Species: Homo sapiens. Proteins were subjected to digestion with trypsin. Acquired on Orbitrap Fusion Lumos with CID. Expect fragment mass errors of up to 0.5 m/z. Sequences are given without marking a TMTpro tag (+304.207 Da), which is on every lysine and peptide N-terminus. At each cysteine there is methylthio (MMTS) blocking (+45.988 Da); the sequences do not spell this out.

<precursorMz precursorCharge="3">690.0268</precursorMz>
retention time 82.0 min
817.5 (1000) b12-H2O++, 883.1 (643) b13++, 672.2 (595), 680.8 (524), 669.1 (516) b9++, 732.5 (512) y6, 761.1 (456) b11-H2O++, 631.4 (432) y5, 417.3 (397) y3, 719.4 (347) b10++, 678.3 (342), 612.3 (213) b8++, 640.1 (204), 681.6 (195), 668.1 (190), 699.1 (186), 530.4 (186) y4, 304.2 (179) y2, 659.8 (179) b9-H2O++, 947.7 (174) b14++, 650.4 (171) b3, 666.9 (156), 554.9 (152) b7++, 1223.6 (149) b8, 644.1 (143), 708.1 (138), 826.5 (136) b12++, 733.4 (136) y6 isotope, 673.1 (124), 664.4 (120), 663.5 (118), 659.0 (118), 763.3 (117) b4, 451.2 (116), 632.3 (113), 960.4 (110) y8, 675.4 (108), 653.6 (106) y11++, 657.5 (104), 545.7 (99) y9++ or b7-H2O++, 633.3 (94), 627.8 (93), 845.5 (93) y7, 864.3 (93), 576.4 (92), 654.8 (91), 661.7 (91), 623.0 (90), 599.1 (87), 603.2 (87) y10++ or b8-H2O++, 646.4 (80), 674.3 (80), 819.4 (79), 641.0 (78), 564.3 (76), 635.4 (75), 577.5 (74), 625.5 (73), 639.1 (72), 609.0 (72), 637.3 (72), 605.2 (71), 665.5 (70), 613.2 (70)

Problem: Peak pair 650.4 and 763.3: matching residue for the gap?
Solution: They sit 112.9 apart, and that matches leucine or isoleucine (L/I) (residue mass 113.1).

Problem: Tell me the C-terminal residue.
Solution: Arginine, R.

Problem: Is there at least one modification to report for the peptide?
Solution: The answer is no.

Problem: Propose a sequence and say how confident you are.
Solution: ESELTDEDITTILER - secure

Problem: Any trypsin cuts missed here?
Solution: No missed sites.